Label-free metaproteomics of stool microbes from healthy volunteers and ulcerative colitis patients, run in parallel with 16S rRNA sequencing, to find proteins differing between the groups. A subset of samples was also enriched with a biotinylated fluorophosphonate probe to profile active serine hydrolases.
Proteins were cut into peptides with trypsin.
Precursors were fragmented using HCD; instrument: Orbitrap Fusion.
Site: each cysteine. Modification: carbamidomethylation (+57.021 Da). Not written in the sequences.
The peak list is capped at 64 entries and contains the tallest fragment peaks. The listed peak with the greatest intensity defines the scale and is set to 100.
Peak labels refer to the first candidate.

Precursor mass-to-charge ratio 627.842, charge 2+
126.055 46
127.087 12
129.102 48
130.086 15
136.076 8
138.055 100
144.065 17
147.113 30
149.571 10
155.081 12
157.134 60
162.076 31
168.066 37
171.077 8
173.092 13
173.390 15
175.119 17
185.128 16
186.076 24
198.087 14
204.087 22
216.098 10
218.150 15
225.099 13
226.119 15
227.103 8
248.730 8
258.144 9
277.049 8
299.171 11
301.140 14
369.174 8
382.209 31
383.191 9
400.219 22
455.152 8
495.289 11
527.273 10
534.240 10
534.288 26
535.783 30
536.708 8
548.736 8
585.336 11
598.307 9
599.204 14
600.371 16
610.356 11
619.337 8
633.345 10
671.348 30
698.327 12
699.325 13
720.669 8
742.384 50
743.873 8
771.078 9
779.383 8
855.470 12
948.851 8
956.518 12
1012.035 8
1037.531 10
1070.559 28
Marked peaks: y1+ +K 147.113, y2+ +A 218.150, y6+ 534.288, y7+ +H 671.348, y8+ +A 742.384, y9+ +I 855.470, y10+ +T 956.518, y11+ +N 1070.559, y11++ 535.783, b2+ +AI 185.128, b3+ +N 299.171, b4+ +T 400.219, b11+ 1037.531, y1-H2O+ 129.102, y1-NH3+ 130.086, y11-NH3++ 527.273, b4-H2O+ 382.209, b4-NH3+ 383.191, b5-H2O+ 495.289, a2+ 157.134, p-NH3++ 619.337
Leading candidate: AINTIAHSTGAAK
Conf.: 0.99
Other contenders: -
Mods: none | Calculated monoisotopic mass: 1253.6728 Da | Explained intensity: 42% | Backbone bonds with an ion: 8 of 12 | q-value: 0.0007 | Measured neutral mass: 1253.669 Da | Peptide ends: one end was not made by the enzyme | Residues the ladder does not order: A1-I2, S8-A11